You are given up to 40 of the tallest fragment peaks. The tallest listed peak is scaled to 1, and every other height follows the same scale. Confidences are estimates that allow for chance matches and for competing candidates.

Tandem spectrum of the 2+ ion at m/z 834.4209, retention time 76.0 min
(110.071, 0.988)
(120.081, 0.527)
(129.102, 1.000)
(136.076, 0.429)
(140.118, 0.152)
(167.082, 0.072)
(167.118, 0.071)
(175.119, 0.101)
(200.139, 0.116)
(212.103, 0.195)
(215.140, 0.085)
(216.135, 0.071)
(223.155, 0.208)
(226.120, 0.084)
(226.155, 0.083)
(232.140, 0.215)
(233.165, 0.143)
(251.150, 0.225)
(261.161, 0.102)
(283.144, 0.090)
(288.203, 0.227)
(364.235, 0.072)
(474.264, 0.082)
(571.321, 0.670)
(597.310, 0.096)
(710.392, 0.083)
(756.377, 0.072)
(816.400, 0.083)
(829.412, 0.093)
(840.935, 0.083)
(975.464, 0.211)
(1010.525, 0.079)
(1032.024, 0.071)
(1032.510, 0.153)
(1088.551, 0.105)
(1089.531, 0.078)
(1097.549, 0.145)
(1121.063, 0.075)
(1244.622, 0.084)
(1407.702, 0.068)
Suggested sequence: FLYFSNWLHGDIR [99%]
PTMs: none
Mass error: +1.0 ppm
Matched intensity: 46%
Precursor neutral mass: 1666.827 Da
Residues whose order the peaks leave open: F1-L2, N6-W7, H9-D11
Peak annotations:
mz,ion
175.119,y1
288.203,y2
597.310,y5
710.392,y6
1010.525,y8
1097.549,y9
1244.622,y10
1407.702,y11
261.161,b2
233.165,a2
223.155,internal LH-CO
251.150,internal LH
110.071,imm. H
120.081,imm. F
136.076,imm. Y

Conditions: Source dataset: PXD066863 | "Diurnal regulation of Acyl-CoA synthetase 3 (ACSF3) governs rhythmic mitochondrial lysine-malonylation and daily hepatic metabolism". This sample is of Mus musculus origin. The sample: material: liver; genotype: Acsf3 knockdown (sh-Acsf3); time: 21 hour; extract: anti-malonyl-lysine antibody enrichment; spike-in: heavy SILAC liver reference mix. Enzymatic digestion was performed using trypsin. Precursors were fragmented using HCD; instrument: Orbitrap Exploris 480.